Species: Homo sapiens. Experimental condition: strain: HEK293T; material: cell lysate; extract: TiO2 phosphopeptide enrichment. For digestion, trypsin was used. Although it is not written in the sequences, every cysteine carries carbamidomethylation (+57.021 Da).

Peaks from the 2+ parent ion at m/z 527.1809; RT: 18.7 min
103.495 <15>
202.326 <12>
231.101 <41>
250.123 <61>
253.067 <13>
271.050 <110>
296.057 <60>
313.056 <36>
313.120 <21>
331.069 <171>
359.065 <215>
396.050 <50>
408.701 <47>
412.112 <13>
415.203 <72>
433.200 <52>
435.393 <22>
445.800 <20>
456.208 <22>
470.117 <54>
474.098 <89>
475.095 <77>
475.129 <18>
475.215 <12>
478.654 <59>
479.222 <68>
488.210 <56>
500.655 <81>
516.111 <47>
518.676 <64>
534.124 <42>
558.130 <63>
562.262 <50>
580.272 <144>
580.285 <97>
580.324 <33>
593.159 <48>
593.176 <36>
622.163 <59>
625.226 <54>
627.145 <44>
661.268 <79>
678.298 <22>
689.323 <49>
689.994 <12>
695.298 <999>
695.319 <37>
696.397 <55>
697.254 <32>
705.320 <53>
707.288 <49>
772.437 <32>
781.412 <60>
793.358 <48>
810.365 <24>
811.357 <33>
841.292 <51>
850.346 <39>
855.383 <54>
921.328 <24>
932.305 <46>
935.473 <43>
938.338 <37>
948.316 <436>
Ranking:
1. DY(+79.97)DFEER - strong
PTMs: phosphorylation on Y2
Chemical formula: C42H57N10O20P
Theoretical neutral mass: 1052.3488 Da
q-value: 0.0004
Protein: Zinc finger matrin-type protein 2 (ZMAT2, Q96NC0)
Protein positions: 139-145
Order taken from the database: E5-R7
Fragment annotation: {"433.20": "y3 +EER", "580.27": "y4 +F", "695.30": "y5 +D", "938.34": "y6 +Y(+79.97)", "359.07": "b2 +DY(+79.97)", "474.10": "b3 +D", "562.26": "y4-H2O", "331.07": "a2", "518.68": "prec-NH3^2"}